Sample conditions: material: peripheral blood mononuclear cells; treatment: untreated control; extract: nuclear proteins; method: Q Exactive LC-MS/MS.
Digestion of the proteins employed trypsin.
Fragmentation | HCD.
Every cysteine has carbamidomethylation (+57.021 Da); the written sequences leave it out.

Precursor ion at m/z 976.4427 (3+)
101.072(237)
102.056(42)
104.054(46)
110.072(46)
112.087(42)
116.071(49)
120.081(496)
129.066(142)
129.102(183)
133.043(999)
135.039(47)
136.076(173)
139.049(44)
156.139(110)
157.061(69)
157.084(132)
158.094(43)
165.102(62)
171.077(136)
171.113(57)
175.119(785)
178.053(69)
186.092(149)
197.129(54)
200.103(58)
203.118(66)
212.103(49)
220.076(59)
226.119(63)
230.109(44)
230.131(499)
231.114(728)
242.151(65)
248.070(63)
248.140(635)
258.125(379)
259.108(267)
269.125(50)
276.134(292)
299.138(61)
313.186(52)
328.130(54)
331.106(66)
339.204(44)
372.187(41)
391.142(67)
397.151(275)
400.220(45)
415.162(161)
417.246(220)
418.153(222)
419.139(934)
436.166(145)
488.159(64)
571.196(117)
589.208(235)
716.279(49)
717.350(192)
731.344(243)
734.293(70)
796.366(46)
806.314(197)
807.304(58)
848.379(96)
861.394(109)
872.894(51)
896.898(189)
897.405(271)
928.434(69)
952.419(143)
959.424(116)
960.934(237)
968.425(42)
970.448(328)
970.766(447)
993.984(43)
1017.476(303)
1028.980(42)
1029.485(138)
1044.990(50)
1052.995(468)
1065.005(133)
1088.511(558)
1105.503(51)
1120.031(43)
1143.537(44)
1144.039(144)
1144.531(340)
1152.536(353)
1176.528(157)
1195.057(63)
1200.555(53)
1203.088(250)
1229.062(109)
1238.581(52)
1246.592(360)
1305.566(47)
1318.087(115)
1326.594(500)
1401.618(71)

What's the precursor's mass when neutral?
Neutral mass: 2926.306 Da; formula: (m/z − 1.00728) × 3.

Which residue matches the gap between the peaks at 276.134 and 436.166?
Gap 160.032: cysteine (C) with carbamidomethylation, residue mass 160.031.

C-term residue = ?
R, that is, arginine.

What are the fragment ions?
133.043 [imm. C(cam)]; 419.139 [b3-NH3]; 175.119 [y1]; 248.140 [a2]; 1088.511 [y19++]; 1326.594 [y23++]; 120.081 [imm. F]; 1052.995 [y18++]; 970.766 [p-NH3+++]; 258.125 [b2-H2O]; 1246.592 [y22++]; 1152.536 [y20++]; 1144.531 [y20-NH3++ isotope]; 970.448 [p-H2O+++]; 1017.476 [y17++]; 276.134 [b2]; 897.405 [y15++ isotope]; 259.108 [b2-NH3]; 731.344 [y12++]; 960.934 [y16++]; 101.072 [a1]; 418.153 [b3-H2O]; 417.246 [y3]; 806.314 [b7-NH3]; 717.350 [y6]; 896.898 [y15++]; 1176.528 [y10]; 436.166 [b3]; 1144.039 [y20-NH3++]; 952.419 [y16-NH3++]; 959.424 [y8-NH3]; 1318.087 [y23-NH3++]; 861.394 [y14++]; 848.379 [y7]; 734.293 [b6-H2O]; 242.151 [LQ internal]; 248.070 [CS internal]; 220.076 [CS-CO internal]; 200.103 [QA internal]; 313.186 [ALQ internal]; 1105.503 [y9]; 1305.566 [y11]; 104.054 [imm. M]; 400.220 [y3-NH3]; 1143.537 [y20-H2O++]; 158.094 [y1-NH3]; 102.056 [imm. E]; 112.087 [imm. R-NH3]; 372.187 [TQAA internal]

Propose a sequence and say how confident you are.
#1 QFCSTQAALQAMEREAEQMGNELER (prob. 99%)

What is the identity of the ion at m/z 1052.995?
The ion y18++ gives the peak at m/z 1052.995; it corresponds to the last 18 residues (ALQAMEREAEQMGNELER), charge 2+.

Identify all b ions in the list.
b2 and b3.